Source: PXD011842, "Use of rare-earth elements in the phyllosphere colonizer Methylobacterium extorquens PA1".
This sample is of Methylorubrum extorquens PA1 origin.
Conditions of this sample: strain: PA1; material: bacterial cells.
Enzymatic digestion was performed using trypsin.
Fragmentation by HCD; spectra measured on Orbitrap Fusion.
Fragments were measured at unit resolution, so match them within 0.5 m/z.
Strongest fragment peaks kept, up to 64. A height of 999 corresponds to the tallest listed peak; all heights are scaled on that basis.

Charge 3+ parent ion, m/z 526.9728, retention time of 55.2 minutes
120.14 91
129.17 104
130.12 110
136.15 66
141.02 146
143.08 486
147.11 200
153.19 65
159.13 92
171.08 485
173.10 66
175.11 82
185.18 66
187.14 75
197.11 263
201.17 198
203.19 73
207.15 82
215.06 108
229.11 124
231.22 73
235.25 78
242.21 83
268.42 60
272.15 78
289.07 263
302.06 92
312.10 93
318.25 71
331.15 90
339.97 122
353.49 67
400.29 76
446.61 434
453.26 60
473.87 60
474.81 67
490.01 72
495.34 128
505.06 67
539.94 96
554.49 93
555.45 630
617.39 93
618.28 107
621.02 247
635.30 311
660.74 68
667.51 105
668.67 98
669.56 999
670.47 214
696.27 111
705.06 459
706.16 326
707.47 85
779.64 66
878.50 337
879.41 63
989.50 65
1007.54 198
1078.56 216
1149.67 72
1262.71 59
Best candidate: AVAPMPRPVTLDAIK
Certainty: 98%
Other contenders: none
Modifications: none; Elemental formula: C71H123N19O19S; Calculated monoisotopic mass: 1577.8963 Da; Bond coverage: 6 of 14; Source protein: Ubiquinol-cytochrome C reductase (BK022_24800, A0A1S1P0I2); Taxon: Methylorubrum extorquens
Peak assignments:
120.14 91 n/a
129.17 104 y1-H2O
130.12 110 y1-NH3
136.15 66 n/a
141.02 146 n/a
143.08 486 a2
147.11 200 y1
153.19 65 b2-H2O
159.13 92 n/a
171.08 485 b2
173.10 66 n/a
175.11 82 n/a
185.18 66 n/a
187.14 75 n/a
197.11 263 n/a
201.17 198 n/a
203.19 73 n/a
207.15 82 n/a
215.06 108 n/a
229.11 124 n/a
231.22 73 n/a
235.25 78 n/a
242.21 83 b3 or y2-H2O
268.42 60 n/a
272.15 78 n/a
289.07 263 n/a
302.06 92 n/a
312.10 93 n/a
318.25 71 n/a
331.15 90 y3
339.97 122 n/a
353.49 67 n/a
400.29 76 n/a
446.61 434 y12+++ or y4
453.26 60 n/a
473.87 60 n/a
474.81 67 n/a
490.01 72 n/a
495.34 128 n/a
505.06 67 n/a
539.94 96 n/a
554.49 93 n/a
555.45 630 y10++
617.39 93 n/a
618.28 107 n/a
621.02 247 y11++
635.30 311 n/a
660.74 68 n/a
667.51 105 n/a
668.67 98 n/a
669.56 999 y12++
670.47 214 n/a
696.27 111 n/a
705.06 459 y13++
706.16 326 n/a
707.47 85 n/a
779.64 66 n/a
878.50 337 n/a
879.41 63 n/a
989.50 65 n/a
1007.54 198 n/a
1078.56 216 n/a
1149.67 72 n/a
1262.71 59 n/a